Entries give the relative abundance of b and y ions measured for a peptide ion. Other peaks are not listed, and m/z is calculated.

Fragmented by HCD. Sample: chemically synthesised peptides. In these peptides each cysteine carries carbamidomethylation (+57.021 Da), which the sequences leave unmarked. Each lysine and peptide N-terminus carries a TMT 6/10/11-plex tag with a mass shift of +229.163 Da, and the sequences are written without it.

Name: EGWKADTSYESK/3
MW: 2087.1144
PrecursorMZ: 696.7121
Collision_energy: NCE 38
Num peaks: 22
359.213 200 b1
376.276 250 y1
416.234 100 b2
463.308 300 y2
480.289 110 b4^2
515.808 70 b5^2
573.321 999 b6^2
592.350 150 y3
623.845 80 b7^2
667.361 140 b8^2
743.911 60 y9^2
748.893 80 b9^2
755.414 130 y4
813.414 130 b10^2
836.951 30 y10^2
842.446 100 y5
856.930 40 b11^2
865.462 160 y11^2
943.493 400 y6
1058.520 80 y7
1129.557 80 y8
1145.635 30 b6

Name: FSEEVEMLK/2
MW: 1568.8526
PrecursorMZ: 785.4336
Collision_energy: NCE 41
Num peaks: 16
376.276 829 y1
377.239 649 b1
464.271 380 b2
489.360 330 y2
593.313 589 b3
620.400 260 y3
722.356 999 b4
749.443 160 y4
821.424 350 b5
848.511 70 y5
950.467 539 b6
977.554 40 y6
1081.507 120 b7
1106.596 20 y7
1193.629 40 y8
1194.591 40 b8

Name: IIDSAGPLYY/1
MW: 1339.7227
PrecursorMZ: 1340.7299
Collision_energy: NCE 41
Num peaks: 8
343.254 619 b1
345.145 30 y2
456.338 190 b2
571.365 999 b3
658.397 370 b4
729.434 150 b5
786.456 180 b6
883.509 30 b7